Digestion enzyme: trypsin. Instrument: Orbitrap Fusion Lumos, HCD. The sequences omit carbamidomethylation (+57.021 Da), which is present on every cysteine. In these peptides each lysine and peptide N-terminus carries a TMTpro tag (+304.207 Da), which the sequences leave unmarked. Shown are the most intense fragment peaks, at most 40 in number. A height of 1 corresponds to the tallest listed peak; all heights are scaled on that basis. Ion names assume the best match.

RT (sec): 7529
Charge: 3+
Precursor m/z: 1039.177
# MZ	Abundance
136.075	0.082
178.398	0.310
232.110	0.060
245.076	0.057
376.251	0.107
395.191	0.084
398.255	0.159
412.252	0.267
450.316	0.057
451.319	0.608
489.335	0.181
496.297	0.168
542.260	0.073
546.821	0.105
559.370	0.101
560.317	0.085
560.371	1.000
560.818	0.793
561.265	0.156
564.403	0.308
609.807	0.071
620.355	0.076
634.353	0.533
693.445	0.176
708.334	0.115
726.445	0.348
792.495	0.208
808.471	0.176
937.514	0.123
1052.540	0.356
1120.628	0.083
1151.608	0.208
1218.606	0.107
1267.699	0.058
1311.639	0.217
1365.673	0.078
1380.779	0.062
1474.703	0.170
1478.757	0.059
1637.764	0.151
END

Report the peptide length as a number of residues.
21 amino acid residues.

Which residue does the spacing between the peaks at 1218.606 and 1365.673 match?
The observed gap, 147.067, agrees with the residue mass of phenylalanine (F), 147.068.

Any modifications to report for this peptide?
Yes, it is modified: phosphorylation on S5.

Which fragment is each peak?
451.319 = y1 +K, 564.403 = y2 +L, 693.445 = y3 +E, 808.471 = y4 +D, 937.514 = y5 +E, 1052.540 = y6 +D, 1151.608 = y7 +V, 1311.639 = y8 +C, 1474.703 = y9 +Y, 1637.764 = y10 +Y, 376.251 = b1 +A, 489.335 = b2 +L, 560.371 = b3 +A, 1218.606 = b9, 1365.673 = b10 +F, 1478.757 = b11 +I, 726.445 = b5-H3PO4, 1120.628 = b9-H3PO4, 1267.699 = b10-H3PO4, 1380.779 = b11-H3PO4, 245.076 = internal-DE, 395.191 = internal-PPAE, 542.260 = internal-PPAEF, 136.075 = immonium Y

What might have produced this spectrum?
ALAPS[+79.9663]PPAEFIYYCVDEDELK (99%)

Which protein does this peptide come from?
Isoform 4 of Methyl-CpG-binding domain protein 1 (MBD1, Q9UIS9-4), residues 307 to 327; it is shared, with other genes numbering 1.

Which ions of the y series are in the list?
y1, y2, y3, y4, y5, y6, y7, y8, y9 and y10.

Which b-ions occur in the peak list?
b1, b2, b3, b9, b10 and b11.